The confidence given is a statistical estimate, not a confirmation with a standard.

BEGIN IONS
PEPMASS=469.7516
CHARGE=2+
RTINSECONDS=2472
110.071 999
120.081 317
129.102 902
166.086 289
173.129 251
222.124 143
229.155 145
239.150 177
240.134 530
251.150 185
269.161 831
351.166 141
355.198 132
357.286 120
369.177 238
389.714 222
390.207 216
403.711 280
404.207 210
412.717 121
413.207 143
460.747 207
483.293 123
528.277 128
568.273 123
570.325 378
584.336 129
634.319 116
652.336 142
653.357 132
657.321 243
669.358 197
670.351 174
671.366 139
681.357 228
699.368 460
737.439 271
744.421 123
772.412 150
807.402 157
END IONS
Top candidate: [Gln->pyro-Glu]-QKESTLHL
Posterior probability: 0.99
Mods: cyclisation to pyroglutamate on the N-terminus; Monoisotopic mass: 937.4869 Da; Error: +1.9 ppm; Backbone bonds with an ion: 5 of 7
Peak annotations:
* 110.07 = immonium H
* 269.16 = y2
* 240.13 = b2
* 699.37 = y6
* 570.33 = y5
* 369.18 = b3
* 681.36 = y6-H2O
* 404.21 = b7(2+)
* 460.75 = parent-H2O(2+)
* 251.15 = y2-H2O
* 807.40 = b7
* 222.12 = b2-H2O
* 652.34 = b6-H2O
* 351.17 = b3-H2O
* 483.29 = y4

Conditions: The sample is from Homo sapiens. HLA-I immunoprecipitation from isolated hepatocytes; peptides eluted with 0.15% TFA, 10 kDa filtered, C18/HLB desalted; nanoLC (50 cm C18, 2 h gradient) on Orbitrap Fusion Lumos, positive mode, DDA with HCD fragmentation. Which protease was used? None; the peptides were measured undigested. The measurements used Orbitrap Fusion Lumos as the mass spectrometer and HCD for fragmentation.